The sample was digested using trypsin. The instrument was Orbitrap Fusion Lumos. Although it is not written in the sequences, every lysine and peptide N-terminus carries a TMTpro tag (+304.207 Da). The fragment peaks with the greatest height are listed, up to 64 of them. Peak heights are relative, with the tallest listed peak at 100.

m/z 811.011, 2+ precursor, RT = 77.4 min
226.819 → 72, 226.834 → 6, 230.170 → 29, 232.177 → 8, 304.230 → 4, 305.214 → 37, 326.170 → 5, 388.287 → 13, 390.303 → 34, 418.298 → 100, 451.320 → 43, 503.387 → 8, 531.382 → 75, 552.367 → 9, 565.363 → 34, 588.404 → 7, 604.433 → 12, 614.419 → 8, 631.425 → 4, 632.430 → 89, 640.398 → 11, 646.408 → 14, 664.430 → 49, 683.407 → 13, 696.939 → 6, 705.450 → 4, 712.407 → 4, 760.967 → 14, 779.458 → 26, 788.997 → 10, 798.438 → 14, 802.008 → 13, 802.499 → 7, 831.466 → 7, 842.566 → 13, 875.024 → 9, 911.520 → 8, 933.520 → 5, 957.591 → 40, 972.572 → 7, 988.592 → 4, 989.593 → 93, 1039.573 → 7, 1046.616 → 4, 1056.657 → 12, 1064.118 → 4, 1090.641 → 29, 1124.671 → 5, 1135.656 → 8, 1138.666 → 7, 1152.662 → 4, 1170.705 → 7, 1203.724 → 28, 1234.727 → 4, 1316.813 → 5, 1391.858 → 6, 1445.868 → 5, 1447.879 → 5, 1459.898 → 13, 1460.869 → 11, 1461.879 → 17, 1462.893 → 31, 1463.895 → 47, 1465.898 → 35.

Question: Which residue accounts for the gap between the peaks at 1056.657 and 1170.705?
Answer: A residue mass of 114.043, that of asparagine (N), matches the observed gap of 114.048.

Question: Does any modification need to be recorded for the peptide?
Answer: No modifications to list.

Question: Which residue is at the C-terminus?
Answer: The residue is lysine (K).

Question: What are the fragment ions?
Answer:
y1	451.320
y2	565.363
y3	664.430
y4	779.458
y6	989.593
y7	1090.641
y8	1203.724
b1	418.298
b2	531.382
b3	632.430
b5	842.566
b6	957.591
b7	1056.657
b8	1170.705
y6-17	972.572
b3-18	614.419
a1	390.303
a2	503.387
a3	604.433
prec-18^2+	802.008
prec-17^2+	802.499
int PID	326.170
cleaved tag	305.214

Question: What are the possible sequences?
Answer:
1. LLTPIDVNK | 99%

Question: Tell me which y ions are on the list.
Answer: y1, y2, y3, y4, y6, y7 and y8.

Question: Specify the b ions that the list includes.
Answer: b1, b2, b3, b5, b6, b7 and b8.

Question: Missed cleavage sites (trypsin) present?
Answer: No missed sites.

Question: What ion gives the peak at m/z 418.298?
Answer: The peak at m/z 418.298 belongs to b1, i.e. the first residue (L), charge 1+.